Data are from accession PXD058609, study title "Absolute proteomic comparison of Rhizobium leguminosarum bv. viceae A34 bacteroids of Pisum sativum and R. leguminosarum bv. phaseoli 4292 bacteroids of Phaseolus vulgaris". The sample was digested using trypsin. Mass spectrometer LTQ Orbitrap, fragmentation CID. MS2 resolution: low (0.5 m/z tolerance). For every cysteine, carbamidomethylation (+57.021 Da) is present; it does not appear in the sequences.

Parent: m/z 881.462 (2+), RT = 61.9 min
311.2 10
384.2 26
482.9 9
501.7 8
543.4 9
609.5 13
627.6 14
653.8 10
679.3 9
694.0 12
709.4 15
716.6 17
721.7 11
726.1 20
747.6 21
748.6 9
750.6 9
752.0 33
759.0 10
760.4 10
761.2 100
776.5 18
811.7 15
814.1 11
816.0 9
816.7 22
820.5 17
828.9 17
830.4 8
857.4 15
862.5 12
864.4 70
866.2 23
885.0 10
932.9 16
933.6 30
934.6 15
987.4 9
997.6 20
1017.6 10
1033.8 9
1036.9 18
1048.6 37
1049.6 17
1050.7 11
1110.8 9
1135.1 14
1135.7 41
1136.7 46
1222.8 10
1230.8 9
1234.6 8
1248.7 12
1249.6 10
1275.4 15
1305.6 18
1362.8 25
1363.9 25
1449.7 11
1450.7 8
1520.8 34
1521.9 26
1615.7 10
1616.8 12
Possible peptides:
1. IQASGGLSDADIEKMVK	99%
Mods: none; Explained intensity: 45%; Bonds covered: 11 of 16; From protein: Chaperone protein DnaK (dnaK, O33528); Species: Rhizobium leguminosarum
Fragment matches: 609.5 [b7-18], 747.6 [y6], 748.6 [y6 iso1], 752.0 [y15-18^2], 759.0 [b15^2], 761.2 [y15^2], 862.5 [y7], 933.6 [y8], 934.6 [y8 iso1], 997.6 [b11-18], 1048.6 [y9], 1049.6 [y9 iso1], 1135.7 [y10], 1248.7 [y11], 1249.6 [y11 iso1], 1305.6 [y12], 1362.8 [y13], 1363.9 [y13 iso1], 1449.7 [y14], 1450.7 [y14 iso1], 1520.8 [y15], 1521.9 [y15 iso1]